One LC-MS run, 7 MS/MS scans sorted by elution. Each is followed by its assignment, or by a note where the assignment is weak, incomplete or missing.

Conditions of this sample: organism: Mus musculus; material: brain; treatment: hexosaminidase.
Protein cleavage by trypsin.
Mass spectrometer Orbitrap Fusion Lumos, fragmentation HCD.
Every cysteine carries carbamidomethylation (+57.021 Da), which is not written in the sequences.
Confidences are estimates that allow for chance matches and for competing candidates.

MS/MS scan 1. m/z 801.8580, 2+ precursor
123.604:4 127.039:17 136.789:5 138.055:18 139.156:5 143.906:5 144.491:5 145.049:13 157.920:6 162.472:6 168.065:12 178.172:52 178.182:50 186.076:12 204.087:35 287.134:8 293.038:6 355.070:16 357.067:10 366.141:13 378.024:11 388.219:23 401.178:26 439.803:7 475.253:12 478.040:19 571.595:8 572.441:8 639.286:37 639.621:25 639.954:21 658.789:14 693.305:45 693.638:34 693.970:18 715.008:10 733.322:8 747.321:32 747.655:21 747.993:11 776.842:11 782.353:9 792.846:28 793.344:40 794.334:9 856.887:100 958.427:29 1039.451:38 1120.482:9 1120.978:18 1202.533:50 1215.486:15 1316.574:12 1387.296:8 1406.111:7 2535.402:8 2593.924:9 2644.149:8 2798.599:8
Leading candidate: GTQNPSQDQGN[Deamidated]SPSGK
Confidence in the match: 25%
Lower-ranked matches: GTQNPSQ[Deamidated]DQGNSPSGK (15%); GTQNPSQDQ[Deamidated]GNSPSGK (15%); none of these (45%)
The peaks do not settle the modification site.
Neutral mass: 1601.701 Da
Fragment assignments, assuming the first:
123.604 4 n/a
127.039 17 n/a
136.789 5 n/a
138.055 18 n/a
139.156 5 n/a
143.906 5 n/a
144.491 5 n/a
145.049 13 n/a
157.920 6 n/a
162.472 6 n/a
168.065 12 n/a
178.172 52 n/a
178.182 50 n/a
186.076 12 n/a
204.087 35 n/a
287.134 8 b3
293.038 6 n/a
355.070 16 n/a
357.067 10 n/a
366.141 13 n/a
378.024 11 n/a
388.219 23 y4
401.178 26 b4
439.803 7 n/a
475.253 12 y5
478.040 19 n/a
571.595 8 n/a
572.441 8 n/a
639.286 37 n/a
639.621 25 n/a
639.954 21 n/a
658.789 14 y13++
693.305 45 n/a
693.638 34 n/a
693.970 18 n/a
715.008 10 n/a
733.322 8 n/a
747.321 32 n/a
747.655 21 n/a
747.993 11 n/a
776.842 11 n/a
782.353 9 n/a
792.846 28 parent-H2O++
793.344 40 parent-NH3++
794.334 9 n/a
856.887 100 n/a
958.427 29 n/a
1039.451 38 n/a
1120.482 9 n/a
1120.978 18 n/a
1202.533 50 y12
1215.486 15 b12
1316.574 12 y13
1387.296 8 n/a
1406.111 7 n/a
2535.402 8 n/a
2593.924 9 n/a
2644.149 8 n/a
2798.599 8 n/a

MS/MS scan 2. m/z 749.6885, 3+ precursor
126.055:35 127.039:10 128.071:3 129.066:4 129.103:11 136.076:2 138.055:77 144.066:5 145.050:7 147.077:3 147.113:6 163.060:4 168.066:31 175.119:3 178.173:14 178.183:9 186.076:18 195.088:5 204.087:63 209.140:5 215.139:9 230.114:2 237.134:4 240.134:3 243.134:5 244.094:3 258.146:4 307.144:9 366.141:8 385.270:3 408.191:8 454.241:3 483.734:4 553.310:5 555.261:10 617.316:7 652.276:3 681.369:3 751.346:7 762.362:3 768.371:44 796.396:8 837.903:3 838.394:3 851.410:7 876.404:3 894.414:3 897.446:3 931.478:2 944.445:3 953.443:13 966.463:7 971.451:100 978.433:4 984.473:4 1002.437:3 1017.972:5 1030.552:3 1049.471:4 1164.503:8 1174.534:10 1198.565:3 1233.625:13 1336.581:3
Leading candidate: RPEAVQN[Deamidated]TSVDASEDQKDEK
Confidence in the match: 85%
Lower-ranked matches: none of these (15%)
Error: +6.1 ppm
Share of listed intensity explained: 13%
Bond coverage: 11 of 19
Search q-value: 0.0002
Neutral mass: 2246.044 Da
Fragment assignments:
126.055 35 n/a
127.039 10 n/a
128.071 3 n/a
129.066 4 n/a
129.103 11 y1-H2O
136.076 2 n/a
138.055 77 n/a
144.066 5 n/a
145.050 7 n/a
147.077 3 n/a
147.113 6 y1
163.060 4 n/a
168.066 31 n/a
175.119 3 n/a
178.173 14 n/a
178.183 9 n/a
186.076 18 n/a
195.088 5 n/a
204.087 63 n/a
209.140 5 n/a
215.139 9 n/a
230.114 2 n/a
237.134 4 b2-NH3
240.134 3 n/a
243.134 5 n/a
244.094 3 n/a
258.146 4 y2-H2O
307.144 9 n/a
366.141 8 n/a
385.270 3 n/a
408.191 8 n/a
454.241 3 b4
483.734 4 b9-H2O++
553.310 5 b5
555.261 10 n/a
617.316 7 n/a
652.276 3 n/a
681.369 3 b6
751.346 7 n/a
762.362 3 y6
768.371 44 n/a
796.396 8 b7
837.903 3 n/a
838.394 3 n/a
851.410 7 n/a
876.404 3 n/a
894.414 3 n/a
897.446 3 b8
931.478 2 n/a
944.445 3 n/a
953.443 13 n/a
966.463 7 b9-H2O
971.451 100 n/a
978.433 4 y8
984.473 4 b9
1002.437 3 n/a
1017.972 5 n/a
1030.552 3 n/a
1049.471 4 y9
1164.503 8 y10
1174.534 10 n/a
1198.565 3 b11
1233.625 13 n/a
1336.581 3 n/a

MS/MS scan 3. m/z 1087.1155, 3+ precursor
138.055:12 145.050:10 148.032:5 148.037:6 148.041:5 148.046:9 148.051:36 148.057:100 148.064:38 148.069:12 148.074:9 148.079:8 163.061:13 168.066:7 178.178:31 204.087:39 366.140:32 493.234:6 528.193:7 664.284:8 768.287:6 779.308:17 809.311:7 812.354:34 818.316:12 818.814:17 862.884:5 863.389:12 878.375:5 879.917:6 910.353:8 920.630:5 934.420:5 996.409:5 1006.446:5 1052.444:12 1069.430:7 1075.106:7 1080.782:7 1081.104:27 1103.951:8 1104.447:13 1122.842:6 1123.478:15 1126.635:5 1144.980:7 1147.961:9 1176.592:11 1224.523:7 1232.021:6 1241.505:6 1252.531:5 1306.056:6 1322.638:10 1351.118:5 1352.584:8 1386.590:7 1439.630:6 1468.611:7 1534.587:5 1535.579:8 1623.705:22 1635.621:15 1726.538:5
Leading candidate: TETSSNHSQESGCETPSSTQASSVN[Deamidated]GTDDEK selected as M+1
Confidence in the match: 80%
Lower-ranked matches: none of these (20%)
Neutral mass: 3258.325 Da (M+1 peak)
Fragment assignments:
138.055 12 n/a
145.050 10 n/a
148.032 5 n/a
148.037 6 n/a
148.041 5 n/a
148.046 9 n/a
148.051 36 n/a
148.057 100 n/a
148.064 38 n/a
148.069 12 n/a
148.074 9 n/a
148.079 8 n/a
163.061 13 n/a
168.066 7 n/a
178.178 31 n/a
204.087 39 n/a
366.140 32 n/a
493.234 6 n/a
528.193 7 n/a
664.284 8 y6
768.287 6 n/a
779.308 17 y7
809.311 7 b15-H2O++
812.354 34 y16++
818.316 12 b15++
818.814 17 b15++ M+1
862.884 5 y17++
863.389 12 y17++ M+1
878.375 5 y8
879.917 6 n/a
910.353 8 b17++
920.630 5 n/a
934.420 5 n/a
996.409 5 n/a
1006.446 5 n/a
1052.444 12 y10
1069.430 7 n/a
1075.106 7 n/a
1080.782 7 parent-H2O+++
1081.104 27 parent-NH3+++
1103.951 8 b21++
1104.447 13 b21++ M+1
1122.842 6 n/a
1123.478 15 y11
1126.635 5 n/a
1144.980 7 n/a
1147.961 9 n/a
1176.592 11 n/a
1224.523 7 n/a
1232.021 6 n/a
1241.505 6 n/a
1252.531 5 n/a
1306.056 6 n/a
1322.638 10 n/a
1351.118 5 n/a
1352.584 8 y13
1386.590 7 n/a
1439.630 6 y14
1468.611 7 n/a
1534.587 5 b14
1535.579 8 b14 M+1
1623.705 22 y16
1635.621 15 b15
1726.538 5 n/a

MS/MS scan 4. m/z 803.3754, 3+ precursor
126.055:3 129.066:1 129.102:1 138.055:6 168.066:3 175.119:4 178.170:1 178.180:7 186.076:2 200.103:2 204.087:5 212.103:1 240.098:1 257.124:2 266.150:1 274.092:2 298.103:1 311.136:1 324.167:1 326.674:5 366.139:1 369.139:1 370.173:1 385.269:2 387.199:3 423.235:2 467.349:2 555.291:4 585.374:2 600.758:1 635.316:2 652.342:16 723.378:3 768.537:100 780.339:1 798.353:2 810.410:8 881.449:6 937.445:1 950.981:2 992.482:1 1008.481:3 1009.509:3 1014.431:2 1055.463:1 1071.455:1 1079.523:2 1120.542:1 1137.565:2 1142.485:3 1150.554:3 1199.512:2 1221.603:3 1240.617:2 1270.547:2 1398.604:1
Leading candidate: VSHVCSQTN[Deamidated]GAGAQQASAPPAPDR selected as M+1
Confidence in the match: 90%
Share of listed intensity explained: 34%
Bond coverage: 16 of 23
Neutral mass: 2407.104 Da (M+1 peak)
Fragment assignments:
126.055 3 n/a
129.066 1 n/a
129.102 1 n/a
138.055 6 n/a
168.066 3 n/a
175.119 4 y1
178.170 1 n/a
178.180 7 n/a
186.076 2 n/a
200.103 2 internal AGA
204.087 5 n/a
212.103 1 n/a
240.098 1 n/a
257.124 2 internal GAQ
266.150 1 internal APP
274.092 2 n/a
298.103 1 n/a
311.136 1 n/a
324.167 1 b3
326.674 5 y6++
366.139 1 n/a
369.139 1 n/a
370.173 1 y3-NH3
385.269 2 n/a
387.199 3 y3
423.235 2 b4
467.349 2 n/a
555.291 4 y5
585.374 2 n/a
600.758 1 n/a
635.316 2 y6-NH3
652.342 16 y6
723.378 3 y7
768.537 100 n/a
780.339 1 b7-H2O
798.353 2 b7
810.410 8 y8
881.449 6 y9
937.445 1 n/a
950.981 2 n/a
992.482 1 y10-NH3
1008.481 3 n/a
1009.509 3 y10
1014.431 2 b9
1055.463 1 n/a
1071.455 1 b10
1079.523 2 n/a
1120.542 1 y11-NH3
1137.565 2 y11
1142.485 3 b11
1150.554 3 n/a
1199.512 2 b12
1221.603 3 n/a
1240.617 2 n/a
1270.547 2 b13
1398.604 1 b14

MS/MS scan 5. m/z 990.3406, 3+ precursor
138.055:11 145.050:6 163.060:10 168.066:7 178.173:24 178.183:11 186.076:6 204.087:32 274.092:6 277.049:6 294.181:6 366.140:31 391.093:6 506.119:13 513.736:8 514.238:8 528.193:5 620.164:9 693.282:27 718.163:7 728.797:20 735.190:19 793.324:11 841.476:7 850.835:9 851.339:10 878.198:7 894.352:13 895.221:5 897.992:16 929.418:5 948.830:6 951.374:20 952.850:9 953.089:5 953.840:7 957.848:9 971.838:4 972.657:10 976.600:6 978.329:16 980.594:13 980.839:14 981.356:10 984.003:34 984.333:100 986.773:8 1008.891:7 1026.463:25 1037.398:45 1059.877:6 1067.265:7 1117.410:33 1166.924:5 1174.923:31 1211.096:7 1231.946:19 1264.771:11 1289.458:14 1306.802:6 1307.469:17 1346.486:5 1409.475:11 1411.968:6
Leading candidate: CDN[Deamidated]DNDCGDNSDEAGCSHSCSSTQFK selected as M+1
Confidence in the match: 90%
Share of listed intensity explained: 53%
Bond coverage: 13 of 25
Neutral mass: 2968.000 Da (M+1 peak)
Fragment assignments:
138.055 11 n/a
145.050 6 n/a
163.060 10 n/a
168.066 7 n/a
178.173 24 n/a
178.183 11 n/a
186.076 6 n/a
204.087 32 n/a
274.092 6 n/a
277.049 6 n/a
294.181 6 y2
366.140 31 n/a
391.093 6 b3
506.119 13 b4
513.736 8 n/a
514.238 8 n/a
528.193 5 n/a
620.164 9 b5
693.282 27 y12++
718.163 7 b6-NH3
728.797 20 y13++
735.190 19 b6
793.324 11 y14++
841.476 7 n/a
850.835 9 y15++
851.339 10 y15++ M+1
878.198 7 b7-NH3
894.352 13 y16++
895.221 5 b7
897.992 16 n/a
929.418 5 n/a
948.830 6 n/a
951.374 20 y17++
952.850 9 n/a
953.089 5 n/a
953.840 7 n/a
957.848 9 n/a
971.838 4 n/a
972.657 10 n/a
976.600 6 n/a
978.329 16 n/a
980.594 13 n/a
980.839 14 n/a
981.356 10 n/a
984.003 34 parent-H2O+++
984.333 100 parent-NH3+++
986.773 8 n/a
1008.891 7 y18++
1026.463 25 n/a
1037.398 45 y19++
1059.877 6 n/a
1067.265 7 b9
1117.410 33 y20++
1166.924 5 n/a
1174.923 31 y21++
1211.096 7 n/a
1231.946 19 y22++
1264.771 11 n/a
1289.458 14 y23++
1306.802 6 n/a
1307.469 17 n/a
1346.486 5 n/a
1409.475 11 n/a
1411.968 6 n/a

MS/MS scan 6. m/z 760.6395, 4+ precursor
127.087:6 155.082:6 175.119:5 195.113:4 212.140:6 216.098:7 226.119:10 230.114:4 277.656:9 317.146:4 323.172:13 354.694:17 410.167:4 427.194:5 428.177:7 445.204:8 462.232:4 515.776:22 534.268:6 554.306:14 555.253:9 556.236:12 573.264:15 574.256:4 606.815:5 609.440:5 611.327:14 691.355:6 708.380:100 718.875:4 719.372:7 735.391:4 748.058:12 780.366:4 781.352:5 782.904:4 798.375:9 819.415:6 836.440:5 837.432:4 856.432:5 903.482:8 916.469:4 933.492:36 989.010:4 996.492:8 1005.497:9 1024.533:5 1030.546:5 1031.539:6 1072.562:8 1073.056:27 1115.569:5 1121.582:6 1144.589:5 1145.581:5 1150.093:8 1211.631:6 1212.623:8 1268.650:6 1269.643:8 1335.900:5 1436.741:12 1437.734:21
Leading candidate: QTSQQPAGPPAQQRPPPQ[Deamidated]GGPPQPGPGPQR
Confidence in the match: 55%
Lower-ranked matches: QTSQQPAGPPAQ[Deamidated]QRPPPQGGPPQPGPGPQR (20%); QTSQQPAGPPAQQ[Deamidated]RPPPQGGPPQPGPGPQR (15%)
The peaks do not settle the modification site.
Neutral mass: 3038.529 Da
Fragment assignments, assuming the first:
127.087 6 internal GP-CO
155.082 6 internal GP
175.119 5 y1
195.113 4 internal PP
212.140 6 n/a
216.098 7 internal SQ
226.119 10 internal QP
230.114 4 b2
277.656 9 y5++
317.146 4 b3
323.172 13 internal PPQ
354.694 17 y7++
410.167 4 n/a
427.194 5 b4-H2O
428.177 7 b4-NH3
445.204 8 b4
462.232 4 n/a
515.776 22 y10++
534.268 6 internal PQPGPG
554.306 14 y5
555.253 9 b5-H2O
556.236 12 b5-NH3
573.264 15 b5
574.256 4 n/a
606.815 5 n/a
609.440 5 n/a
611.327 14 y6
691.355 6 y7-NH3
708.380 100 y7
718.875 4 n/a
719.372 7 n/a
735.391 4 n/a
748.058 12 y22+++
780.366 4 b8-H2O
781.352 5 b8-NH3
782.904 4 y16++
798.375 9 b8
819.415 6 y8-NH3
836.440 5 y8
837.432 4 n/a
856.432 5 n/a
903.482 8 n/a
916.469 4 y9-NH3
933.492 36 y9
989.010 4 y19++
996.492 8 b20-H2O++
1005.497 9 b20++
1024.533 5 y20++
1030.546 5 y10
1031.539 6 n/a
1072.562 8 n/a
1073.056 27 y21++
1115.569 5 n/a
1121.582 6 y22++
1144.589 5 y12
1145.581 5 n/a
1150.093 8 y23++
1211.631 6 n/a
1212.623 8 n/a
1268.650 6 n/a
1269.643 8 n/a
1335.900 5 n/a
1436.741 12 n/a
1437.734 21 n/a

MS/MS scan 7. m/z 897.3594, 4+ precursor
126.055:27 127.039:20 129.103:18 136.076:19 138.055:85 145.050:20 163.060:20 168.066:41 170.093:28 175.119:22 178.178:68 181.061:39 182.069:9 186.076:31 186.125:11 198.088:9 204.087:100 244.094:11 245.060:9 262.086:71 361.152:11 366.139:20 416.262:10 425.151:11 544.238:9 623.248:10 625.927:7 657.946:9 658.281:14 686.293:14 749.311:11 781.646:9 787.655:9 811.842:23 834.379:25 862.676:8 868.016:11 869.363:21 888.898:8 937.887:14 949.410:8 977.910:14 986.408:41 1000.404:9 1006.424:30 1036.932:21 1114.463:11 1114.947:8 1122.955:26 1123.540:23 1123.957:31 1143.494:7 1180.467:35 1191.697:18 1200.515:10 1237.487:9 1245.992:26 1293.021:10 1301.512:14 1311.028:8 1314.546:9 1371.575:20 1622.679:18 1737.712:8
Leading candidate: NM[Oxidation]YSGGENVQMN[Deamidated]GDTPHDGGHGGGGHGDCEELQR
Confidence in the match: 90%
Error: +3.4 ppm
Share of listed intensity explained: 45%
Bond coverage: 19 of 33
Neutral mass: 3585.408 Da
Fragment assignments:
126.055 27 n/a
127.039 20 n/a
129.103 18 n/a
136.076 19 imm. Y
138.055 85 n/a
145.050 20 n/a
163.060 20 n/a
168.066 41 n/a
170.093 28 n/a
175.119 22 y1
178.178 68 n/a
181.061 39 n/a
182.069 9 n/a
186.076 31 n/a
186.125 11 n/a
198.088 9 b2-CH4SO
204.087 100 n/a
244.094 11 internal EN
245.060 9 b2-NH3
262.086 71 b2
361.152 11 b3-CH4SO
366.139 20 n/a
416.262 10 y3
425.151 11 b3
544.238 9 n/a
623.248 10 n/a
625.927 7 n/a
657.946 9 y19+++
658.281 14 y19+++ M+1
686.293 14 y13++
749.311 11 n/a
781.646 9 n/a
787.655 9 n/a
811.842 23 y16++
834.379 25 y6
862.676 8 n/a
868.016 11 n/a
869.363 21 y17++
888.898 8 n/a
937.887 14 y18++
949.410 8 y7
977.910 14 y19-NH3++
986.408 41 y19++
1000.404 9 n/a
1006.424 30 y8
1036.932 21 y20++
1114.463 11 y22-NH3++
1114.947 8 n/a
1122.955 26 y22++
1123.540 23 n/a
1123.957 31 n/a
1143.494 7 y9
1180.467 35 y23++
1191.697 18 n/a
1200.515 10 y10
1237.487 9 y24-NH3++
1245.992 26 y24++
1293.021 10 n/a
1301.512 14 y25-NH3++
1311.028 8 n/a
1314.546 9 y12
1371.575 20 y13
1622.679 18 y16
1737.712 8 y17